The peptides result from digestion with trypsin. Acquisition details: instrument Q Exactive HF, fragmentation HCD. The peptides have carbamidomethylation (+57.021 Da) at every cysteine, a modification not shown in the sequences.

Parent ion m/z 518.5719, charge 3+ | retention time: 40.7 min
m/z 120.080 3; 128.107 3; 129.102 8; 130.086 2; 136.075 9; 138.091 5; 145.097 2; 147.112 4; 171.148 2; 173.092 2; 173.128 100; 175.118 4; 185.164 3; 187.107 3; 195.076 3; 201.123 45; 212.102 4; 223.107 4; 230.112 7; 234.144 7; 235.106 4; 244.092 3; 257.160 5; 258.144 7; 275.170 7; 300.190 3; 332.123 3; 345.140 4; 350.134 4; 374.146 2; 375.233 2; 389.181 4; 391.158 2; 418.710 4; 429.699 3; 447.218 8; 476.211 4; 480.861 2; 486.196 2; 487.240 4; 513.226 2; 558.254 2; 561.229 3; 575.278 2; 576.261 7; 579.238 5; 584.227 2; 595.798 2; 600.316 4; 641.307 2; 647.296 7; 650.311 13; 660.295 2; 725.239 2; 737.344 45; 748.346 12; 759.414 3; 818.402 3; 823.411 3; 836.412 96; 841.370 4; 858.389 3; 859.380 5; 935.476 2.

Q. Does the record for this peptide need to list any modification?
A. No, none.

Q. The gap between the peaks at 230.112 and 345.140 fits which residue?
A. A difference of 115.028 is observed; it matches aspartate (D), residue mass 115.027.

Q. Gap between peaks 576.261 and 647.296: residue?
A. The separation is 71.035, consistent with alanine (A) at residue mass 71.037.

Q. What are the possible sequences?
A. TQDFSVQTAEGDQK (0.99)

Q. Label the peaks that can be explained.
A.
ion	m/z
imm(F)	120.080
y1-H2O	129.102
y1-NH3	130.086
y2^2	138.091
y1	147.112
b2-H2O	212.102
b2	230.112
y2-H2O	257.160
y2-NH3	258.144
y2	275.170
b3	345.140
y8-H2O^2	429.699
y4	447.218
y5-H2O	558.254
b5-H2O	561.229
y5	576.261
b5	579.238
y6	647.296
b6-H2O	660.295
y7	748.346
y8-H2O	858.389
y8-NH3	859.380